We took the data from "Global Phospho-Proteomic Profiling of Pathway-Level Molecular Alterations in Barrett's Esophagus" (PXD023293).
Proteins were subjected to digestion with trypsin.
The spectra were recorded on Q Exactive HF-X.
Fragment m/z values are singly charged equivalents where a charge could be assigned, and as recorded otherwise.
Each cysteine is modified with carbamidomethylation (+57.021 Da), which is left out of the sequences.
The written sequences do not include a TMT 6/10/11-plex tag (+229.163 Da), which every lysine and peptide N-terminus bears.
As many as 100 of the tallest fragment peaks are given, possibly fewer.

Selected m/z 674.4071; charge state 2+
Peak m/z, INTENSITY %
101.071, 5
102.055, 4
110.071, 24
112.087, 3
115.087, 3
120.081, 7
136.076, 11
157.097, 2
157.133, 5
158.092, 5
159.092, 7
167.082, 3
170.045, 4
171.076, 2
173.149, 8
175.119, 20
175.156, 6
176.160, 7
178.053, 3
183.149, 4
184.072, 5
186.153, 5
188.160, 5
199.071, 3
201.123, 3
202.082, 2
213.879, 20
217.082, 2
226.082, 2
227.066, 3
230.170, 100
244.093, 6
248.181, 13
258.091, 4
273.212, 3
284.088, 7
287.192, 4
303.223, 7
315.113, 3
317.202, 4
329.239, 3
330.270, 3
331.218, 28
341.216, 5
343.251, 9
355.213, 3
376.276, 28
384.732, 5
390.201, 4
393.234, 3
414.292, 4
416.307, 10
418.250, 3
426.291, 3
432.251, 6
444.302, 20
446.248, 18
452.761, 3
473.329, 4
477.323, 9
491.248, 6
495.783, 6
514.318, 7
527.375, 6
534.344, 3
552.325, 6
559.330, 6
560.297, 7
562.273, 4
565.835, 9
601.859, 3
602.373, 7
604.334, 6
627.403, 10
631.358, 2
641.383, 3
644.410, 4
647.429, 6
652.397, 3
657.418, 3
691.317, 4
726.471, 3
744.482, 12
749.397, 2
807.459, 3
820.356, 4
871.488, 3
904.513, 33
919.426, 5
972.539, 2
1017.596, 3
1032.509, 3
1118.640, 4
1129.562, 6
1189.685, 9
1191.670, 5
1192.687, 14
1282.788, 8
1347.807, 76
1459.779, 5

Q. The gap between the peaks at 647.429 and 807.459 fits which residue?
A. The gap comes to 160.030. The residue that fits is cysteine (C) with carbamidomethylation, residue mass 160.031.

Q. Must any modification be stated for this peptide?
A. No.

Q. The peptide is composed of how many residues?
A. Number of residues: 8.

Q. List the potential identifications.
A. {"TLPCGLTK": 0.98}

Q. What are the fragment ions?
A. 230.170 [cleaved tag] | 303.223 [a(1)] | 331.218 [b(1)] | 376.276 [y(1)] | 416.307 [a(2)] | 426.291 [b(2)-H2O] | 444.302 [b(2)] | 452.761 [y(6)++] | 477.323 [y(2)] | 647.429 [y(4)] | 807.459 [y(5)] | 871.488 [b(6)] | 904.513 [y(6)] | 972.539 [b(7)] | 1017.596 [y(7)] | 1347.807 [prec]

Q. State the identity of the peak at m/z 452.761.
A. That peak, m/z 452.761, is y(6)++: the last 6 residues (PCGLTK), charge 2+.